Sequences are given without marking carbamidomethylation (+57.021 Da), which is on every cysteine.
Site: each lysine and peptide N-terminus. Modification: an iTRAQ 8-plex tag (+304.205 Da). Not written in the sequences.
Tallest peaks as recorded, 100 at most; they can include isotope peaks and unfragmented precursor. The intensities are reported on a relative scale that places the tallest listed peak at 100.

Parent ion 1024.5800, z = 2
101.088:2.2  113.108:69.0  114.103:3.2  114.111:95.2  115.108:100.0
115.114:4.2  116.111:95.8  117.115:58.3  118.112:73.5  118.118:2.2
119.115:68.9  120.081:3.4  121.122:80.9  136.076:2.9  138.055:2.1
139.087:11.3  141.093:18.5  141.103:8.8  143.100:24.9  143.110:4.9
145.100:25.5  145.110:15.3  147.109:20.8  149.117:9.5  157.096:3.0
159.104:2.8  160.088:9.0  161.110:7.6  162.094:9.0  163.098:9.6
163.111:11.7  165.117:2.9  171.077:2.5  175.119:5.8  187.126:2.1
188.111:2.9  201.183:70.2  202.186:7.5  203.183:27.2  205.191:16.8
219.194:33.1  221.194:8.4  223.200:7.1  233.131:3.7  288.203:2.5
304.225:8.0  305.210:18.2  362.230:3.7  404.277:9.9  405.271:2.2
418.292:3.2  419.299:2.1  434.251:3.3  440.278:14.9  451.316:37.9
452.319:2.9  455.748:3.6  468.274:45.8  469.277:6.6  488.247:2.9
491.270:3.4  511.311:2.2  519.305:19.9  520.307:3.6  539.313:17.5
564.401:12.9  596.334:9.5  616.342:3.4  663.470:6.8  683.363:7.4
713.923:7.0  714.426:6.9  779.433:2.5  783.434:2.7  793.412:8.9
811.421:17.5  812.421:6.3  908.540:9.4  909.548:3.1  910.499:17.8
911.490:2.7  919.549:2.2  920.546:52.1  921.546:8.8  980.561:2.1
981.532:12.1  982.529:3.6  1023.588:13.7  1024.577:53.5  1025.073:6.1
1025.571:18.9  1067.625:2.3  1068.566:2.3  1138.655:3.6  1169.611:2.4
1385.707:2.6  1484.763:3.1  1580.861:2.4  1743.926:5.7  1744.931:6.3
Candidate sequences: {"YAGSQVASTSEVLK": "99%"}
Formula: C76[13C]14H150N22[15N]2O29
Precursor error: +2.1 ppm
Intensity explained: 62%
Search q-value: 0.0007
Source protein: von Willebrand factor (VWF, P04275)
Protein positions: 1349-1362
Precursor neutral mass: 2047.145 Da
Order not fixed by the main ion series: S10-E11
What each peak is: 113.108 tag reporter, 114.103 tag reporter, 114.111 tag reporter, 115.108 tag reporter, 115.114 tag reporter, 116.111 tag reporter, 117.115 tag reporter, 118.112 tag reporter, 118.118 tag reporter, 119.115 tag reporter, 121.122 tag reporter, 136.076 Imm-Y, 305.210 whole tag, 440.278 a1, 451.316 y1, 452.319 y1 M+1, 468.274 b1, 469.277 b1 M+1, 511.311 a2, 539.313 b2, 564.401 y2, 596.334 b3, 663.470 y3, 683.363 b4, 783.434 a5, 793.412 b5-H2O, 811.421 b5, 812.421 b5 M+1, 910.499 b6, 981.532 b7, 982.529 b7 M+1, 1024.577 prec++, 1025.073 prec++ M+1, 1067.625 y7, 1068.566 b8, 1138.655 y8, 1169.611 b9, 1385.707 b11, 1484.763 b12, 1580.861 y13

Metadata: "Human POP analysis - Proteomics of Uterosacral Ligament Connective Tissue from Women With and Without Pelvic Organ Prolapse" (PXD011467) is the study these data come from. Organism of origin: Homo sapiens. Sample details: material: uterosacral ligament connective tissue. Peptides were produced with trypsin as the protease. Mass spectrometer used: Q Exactive.